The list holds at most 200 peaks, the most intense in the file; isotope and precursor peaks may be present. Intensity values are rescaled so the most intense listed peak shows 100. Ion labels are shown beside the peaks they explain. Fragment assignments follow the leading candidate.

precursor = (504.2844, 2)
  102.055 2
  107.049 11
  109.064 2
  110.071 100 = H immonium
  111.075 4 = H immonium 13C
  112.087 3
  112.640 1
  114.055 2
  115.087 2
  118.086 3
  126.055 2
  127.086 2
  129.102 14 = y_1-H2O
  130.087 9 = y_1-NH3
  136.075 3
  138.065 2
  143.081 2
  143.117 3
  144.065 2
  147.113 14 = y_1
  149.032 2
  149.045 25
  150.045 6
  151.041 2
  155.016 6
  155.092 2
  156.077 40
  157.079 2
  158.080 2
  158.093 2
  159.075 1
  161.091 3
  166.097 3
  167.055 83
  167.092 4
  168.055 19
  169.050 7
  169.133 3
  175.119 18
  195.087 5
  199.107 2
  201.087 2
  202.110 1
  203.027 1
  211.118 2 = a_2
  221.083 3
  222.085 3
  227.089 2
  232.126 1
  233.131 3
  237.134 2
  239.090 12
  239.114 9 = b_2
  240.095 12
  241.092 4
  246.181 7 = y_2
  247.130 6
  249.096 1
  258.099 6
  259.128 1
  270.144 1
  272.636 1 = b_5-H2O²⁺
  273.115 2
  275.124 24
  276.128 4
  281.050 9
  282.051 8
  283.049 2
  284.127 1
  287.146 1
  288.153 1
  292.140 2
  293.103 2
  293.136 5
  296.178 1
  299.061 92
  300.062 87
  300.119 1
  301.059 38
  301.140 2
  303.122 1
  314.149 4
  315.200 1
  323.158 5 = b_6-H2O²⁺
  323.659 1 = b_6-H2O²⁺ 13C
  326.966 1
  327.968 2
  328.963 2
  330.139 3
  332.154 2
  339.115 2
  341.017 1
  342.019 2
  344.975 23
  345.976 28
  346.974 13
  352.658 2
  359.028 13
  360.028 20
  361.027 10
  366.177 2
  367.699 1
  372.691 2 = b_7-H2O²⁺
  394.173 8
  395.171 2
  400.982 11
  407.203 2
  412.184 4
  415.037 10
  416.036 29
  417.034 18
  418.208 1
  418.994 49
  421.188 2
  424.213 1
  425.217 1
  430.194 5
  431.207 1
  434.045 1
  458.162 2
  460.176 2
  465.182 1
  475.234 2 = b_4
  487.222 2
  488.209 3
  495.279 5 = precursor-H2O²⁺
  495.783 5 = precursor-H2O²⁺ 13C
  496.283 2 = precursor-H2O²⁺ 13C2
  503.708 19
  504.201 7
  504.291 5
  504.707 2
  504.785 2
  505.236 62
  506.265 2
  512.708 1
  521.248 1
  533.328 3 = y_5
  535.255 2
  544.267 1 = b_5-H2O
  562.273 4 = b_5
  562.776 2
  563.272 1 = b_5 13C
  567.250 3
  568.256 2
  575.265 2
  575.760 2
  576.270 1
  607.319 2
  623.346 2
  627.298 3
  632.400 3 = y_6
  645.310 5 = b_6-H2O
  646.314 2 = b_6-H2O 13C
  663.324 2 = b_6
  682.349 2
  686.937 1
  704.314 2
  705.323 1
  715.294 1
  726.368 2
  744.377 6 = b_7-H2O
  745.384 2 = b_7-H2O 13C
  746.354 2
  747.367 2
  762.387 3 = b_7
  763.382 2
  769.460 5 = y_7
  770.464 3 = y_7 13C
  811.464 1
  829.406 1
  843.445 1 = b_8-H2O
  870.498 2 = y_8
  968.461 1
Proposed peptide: HTHVSTVVK
P(correct): 85%
Modified residues: none
Calculated mass: 1006.5560 Da
Precursor error: -1.7 ppm
Explained intensity: 18%
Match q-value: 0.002
Measured neutral mass: 1006.554 Da
Specificity: one end was not made by the enzyme
Order taken from the database: none

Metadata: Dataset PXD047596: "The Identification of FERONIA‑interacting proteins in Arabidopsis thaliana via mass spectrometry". Sample: Arabidopsis thaliana. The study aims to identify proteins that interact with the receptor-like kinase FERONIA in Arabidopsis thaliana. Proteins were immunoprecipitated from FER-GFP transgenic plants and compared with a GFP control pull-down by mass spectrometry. Digestion: trypsin. Instrument: Q Exactive HF-X, HCD.